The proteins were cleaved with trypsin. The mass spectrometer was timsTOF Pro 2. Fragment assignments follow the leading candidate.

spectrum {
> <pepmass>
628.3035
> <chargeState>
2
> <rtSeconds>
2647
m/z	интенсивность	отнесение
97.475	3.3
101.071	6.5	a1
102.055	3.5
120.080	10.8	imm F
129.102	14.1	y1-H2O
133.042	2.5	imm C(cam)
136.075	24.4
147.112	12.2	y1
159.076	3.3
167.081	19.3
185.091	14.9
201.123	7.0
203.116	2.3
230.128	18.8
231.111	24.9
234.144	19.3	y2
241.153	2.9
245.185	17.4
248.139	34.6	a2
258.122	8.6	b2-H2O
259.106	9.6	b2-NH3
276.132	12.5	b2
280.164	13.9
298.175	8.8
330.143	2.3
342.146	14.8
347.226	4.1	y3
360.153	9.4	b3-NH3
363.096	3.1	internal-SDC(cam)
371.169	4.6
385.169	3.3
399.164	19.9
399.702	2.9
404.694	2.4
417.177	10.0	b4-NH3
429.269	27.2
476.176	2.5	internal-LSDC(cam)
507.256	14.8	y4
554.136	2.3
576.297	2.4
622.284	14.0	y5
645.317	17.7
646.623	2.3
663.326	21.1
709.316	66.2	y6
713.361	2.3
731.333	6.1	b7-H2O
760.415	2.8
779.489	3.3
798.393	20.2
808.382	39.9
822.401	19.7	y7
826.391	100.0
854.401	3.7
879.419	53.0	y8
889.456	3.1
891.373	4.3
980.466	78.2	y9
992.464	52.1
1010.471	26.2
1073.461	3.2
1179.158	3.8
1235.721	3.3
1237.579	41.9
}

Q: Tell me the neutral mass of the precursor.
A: 1254.592 Da, where the mass equals 2 times (m/z − 1.00728).

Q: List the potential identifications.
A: QFTGLSDC(cam)LSK
Confidence in the match: confident, 99%

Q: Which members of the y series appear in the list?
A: y1, y2, y3, y4, y5, y6, y7, y8 and y9.

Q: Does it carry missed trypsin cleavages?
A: None present.

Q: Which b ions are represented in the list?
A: b2.

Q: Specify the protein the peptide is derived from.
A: ADP,ATP carrier protein (GSPATT00032993001, A0BX73), residues 367 to 377.